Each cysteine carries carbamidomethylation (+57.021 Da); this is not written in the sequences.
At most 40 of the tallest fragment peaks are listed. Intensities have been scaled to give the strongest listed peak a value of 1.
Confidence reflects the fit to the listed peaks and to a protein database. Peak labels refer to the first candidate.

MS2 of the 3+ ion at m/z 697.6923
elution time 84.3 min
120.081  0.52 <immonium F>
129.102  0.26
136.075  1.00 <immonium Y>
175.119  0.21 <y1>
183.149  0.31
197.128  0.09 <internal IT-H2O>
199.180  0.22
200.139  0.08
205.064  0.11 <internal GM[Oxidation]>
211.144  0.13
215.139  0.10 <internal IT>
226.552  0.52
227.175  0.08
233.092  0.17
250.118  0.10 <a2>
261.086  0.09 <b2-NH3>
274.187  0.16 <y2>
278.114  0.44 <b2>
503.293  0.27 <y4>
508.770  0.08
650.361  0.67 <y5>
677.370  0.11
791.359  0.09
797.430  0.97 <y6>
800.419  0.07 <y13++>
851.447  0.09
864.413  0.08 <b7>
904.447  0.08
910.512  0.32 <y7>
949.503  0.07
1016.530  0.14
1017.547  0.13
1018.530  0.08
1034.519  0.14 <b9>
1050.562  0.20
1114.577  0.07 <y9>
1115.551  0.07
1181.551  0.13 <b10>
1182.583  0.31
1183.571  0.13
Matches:
- YNITKDEIGM[Oxidation]IFFTQVR (prob. 99%)
Precursor mass error: +2.1 ppm
Matched intensity: 62%
Cleavages seen: 11 of 16
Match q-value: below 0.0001
Protein match: 3-oxoacyl-(Acyl-carrier-protein) synthase III (Ferpe_0636, H9UB72)
Residues: 239-255
Protein's organism: Fervidobacterium pennivorans

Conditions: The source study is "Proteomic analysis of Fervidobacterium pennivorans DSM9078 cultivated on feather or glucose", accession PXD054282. Source organism: Fervidobacterium pennivorans DSM 9078. The study asks which enzymes the thermophilic anaerobe Fervidobacterium pennivorans DSM 9078 uses to degrade chicken feather keratin. Cells were grown with feather or glucose as the sole carbon source, and both the cellular proteome and the exoproteome were analysed by label-free shotgun proteomics. The sample: strain: DSM 9078; genome: CP003260. Protease used: trypsin. MS used: Orbitrap Exploris 480.